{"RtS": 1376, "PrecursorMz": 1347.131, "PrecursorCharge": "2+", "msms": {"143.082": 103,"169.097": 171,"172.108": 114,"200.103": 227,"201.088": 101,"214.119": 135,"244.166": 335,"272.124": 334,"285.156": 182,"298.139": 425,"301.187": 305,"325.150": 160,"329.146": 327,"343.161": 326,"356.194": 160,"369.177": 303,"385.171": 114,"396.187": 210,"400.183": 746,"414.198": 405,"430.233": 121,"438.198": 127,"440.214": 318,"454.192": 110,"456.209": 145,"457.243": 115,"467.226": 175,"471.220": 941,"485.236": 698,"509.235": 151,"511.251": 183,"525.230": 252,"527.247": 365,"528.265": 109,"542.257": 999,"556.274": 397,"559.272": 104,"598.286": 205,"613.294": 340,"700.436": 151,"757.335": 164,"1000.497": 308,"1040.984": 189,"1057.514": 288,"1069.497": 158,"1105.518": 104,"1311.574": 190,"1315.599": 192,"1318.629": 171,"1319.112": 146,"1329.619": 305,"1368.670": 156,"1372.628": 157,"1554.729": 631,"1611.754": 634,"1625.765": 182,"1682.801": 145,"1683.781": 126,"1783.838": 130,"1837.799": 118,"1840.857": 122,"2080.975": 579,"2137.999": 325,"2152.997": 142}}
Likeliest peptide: (cam)-AAEAAAAPAESAAPAAGEEPSKEEGEPK (0.40); AAEAAAAPAESAAPAAGEEPSK(cam)EEGEPK (0.05); AAEAAAAPAESAAPAAGE(cam)EPSKEEGEPK (0.05); AAEAAAAPAESAAPAAGEE(cam)PSKEEGEPK (0.05); anything else (0.45)
Measured neutral mass: 2692.247 Da
Ions assigned, assuming the first:
- a2, 172.108
- b2, 200.103
- int(AAA), 214.119
- y2, 244.166
- int(AEA), 272.124
- int(AAAA), 285.156
- int(PAE), 298.139
- b3, 329.146
- int(AEAA), 343.161
- int(APAE), 369.177
- int(PAES), 385.171
- b4, 400.183
- y4, 430.233
- int(PAESA), 456.209
- b5, 471.220
- int(PAESAA), 527.247
- b6, 542.257
- y5, 559.272
- b7, 613.294
- y9, 1000.497
- y21²⁺, 1040.984
- y12, 1315.599
- y15, 1554.729
- y16, 1625.765
- y18, 1783.838
- y21, 2080.975

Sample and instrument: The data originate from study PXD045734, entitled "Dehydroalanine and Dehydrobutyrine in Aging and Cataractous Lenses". Source species: Homo sapiens. Recorded for this sample: material: lens fiber cells; extract: urea-insoluble fraction. The proteins underwent trypsin digestion. Instrument = Q Exactive; fragmentation = HCD.